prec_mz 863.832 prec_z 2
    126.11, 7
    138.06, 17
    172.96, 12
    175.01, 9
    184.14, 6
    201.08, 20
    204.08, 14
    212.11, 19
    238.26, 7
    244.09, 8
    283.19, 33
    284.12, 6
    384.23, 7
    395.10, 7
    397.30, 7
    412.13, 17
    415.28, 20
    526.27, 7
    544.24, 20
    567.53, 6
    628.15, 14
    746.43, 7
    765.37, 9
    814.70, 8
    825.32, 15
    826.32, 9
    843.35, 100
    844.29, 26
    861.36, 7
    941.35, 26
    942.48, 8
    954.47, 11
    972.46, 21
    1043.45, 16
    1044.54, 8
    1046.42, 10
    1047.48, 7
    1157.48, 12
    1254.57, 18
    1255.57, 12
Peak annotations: {"175.01": "y1", "844.29": "y7", "941.35": "y8", "201.08": "b2", "244.09": "y2-H3PO4", "415.28": "y4-H3PO4", "544.24": "y5-H3PO4", "746.43": "y7-H3PO4", "843.35": "y8-H3PO4", "972.46": "y9-H3PO4", "1043.45": "y10-H3PO4", "1157.48": "y11-H3PO4", "1254.57": "y12-H3PO4", "184.14": "b2-NH3", "172.96": "a2", "628.15": "y11^2 or y12-H3PO4^2", "1044.54": "y10-H3PO4 isotope"}
Suggested sequence: AESSPNAEPSDEGNS(+79.97)R
ID confidence: 98%
Other possibilities: none
Modified residues: phosphorylation on S15
Chemical formula: C63H100N21O34P
Theoretical neutral mass: 1725.6479 Da
Intensity explained: 58%
Source protein: SPARC-like protein 1 (Sparcl1, P70663)
Location: 397-412
Organism: Mus musculus
Measured neutral mass: 1725.649 Da
Stretches of unproven order: A1-E2, S3-E8, S10-S15

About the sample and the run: In terms of species, the sample is from Mus musculus. Measurements were performed with Orbitrap Fusion Lumos as the instrument. Fragments were measured at unit resolution, so match them within 0.5 m/z.